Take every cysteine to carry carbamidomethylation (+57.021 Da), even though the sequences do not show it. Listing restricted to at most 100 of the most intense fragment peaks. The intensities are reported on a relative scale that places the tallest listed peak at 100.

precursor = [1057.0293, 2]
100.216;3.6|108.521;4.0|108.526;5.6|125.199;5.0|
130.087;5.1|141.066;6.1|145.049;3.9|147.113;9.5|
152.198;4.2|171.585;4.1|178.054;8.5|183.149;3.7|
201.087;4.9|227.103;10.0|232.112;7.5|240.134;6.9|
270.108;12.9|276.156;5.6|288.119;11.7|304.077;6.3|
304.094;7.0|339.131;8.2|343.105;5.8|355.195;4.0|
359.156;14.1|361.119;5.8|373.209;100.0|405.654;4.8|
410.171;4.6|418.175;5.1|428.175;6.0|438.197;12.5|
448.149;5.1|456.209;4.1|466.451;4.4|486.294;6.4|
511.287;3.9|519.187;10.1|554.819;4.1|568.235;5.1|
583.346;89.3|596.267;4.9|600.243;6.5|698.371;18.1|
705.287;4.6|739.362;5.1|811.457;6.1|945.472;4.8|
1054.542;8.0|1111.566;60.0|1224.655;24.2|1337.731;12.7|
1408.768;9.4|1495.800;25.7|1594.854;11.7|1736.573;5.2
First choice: ASEACVSALLGNELDPLPEK
Posterior probability: 0.99
Molecular formula: C90H149N23O33S
Theoretical neutral mass: 2112.0409 Da
Matched intensity: 75%
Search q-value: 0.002
Species: Homo sapiens
Peptide ends: one end was not made by the enzyme
Ion assignments: [(373.209, "y_3"), (583.346, "y_5"), (1111.566, "y_10"), (1495.800, "y_14"), (1224.655, "y_11"), (698.371, "y_6"), (359.156, "b_4"), (270.108, "b_3-H2O"), (1337.731, "y_12"), (288.119, "b_3"), (519.187, "b_5"), (227.103, "internal PE"), (147.113, "y_1"), (1408.768, "y_13"), (1054.542, "y_9"), (600.243, "b_6-H2O"), (486.294, "y_4"), (811.457, "y_7"), (141.066, "b_2-H2O"), (343.105, "internal EAC-H2O"), (361.119, "internal EAC"), (276.156, "y_2"), (130.087, "y_1-NH3"), (418.175, "internal ACVS"), (448.149, "internal SEAC"), (201.087, "internal EA"), (705.287, "b_7"), (355.195, "y_3-H2O")]

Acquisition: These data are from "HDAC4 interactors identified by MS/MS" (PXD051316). Organism: Homo sapiens. The sample: strain: SK-LMS-1; material: cell lysate; genotype: HDAC4-GFP expression; treatment: HDAC4-GFP pull-down (GFP-Trap beads); extract: immunoprecipitate, in-gel trypsin digest; method: nano LC-MS/MS, Top20 data-dependent acquisition. The protease here was trypsin. MS2 fragmentation method: HCD.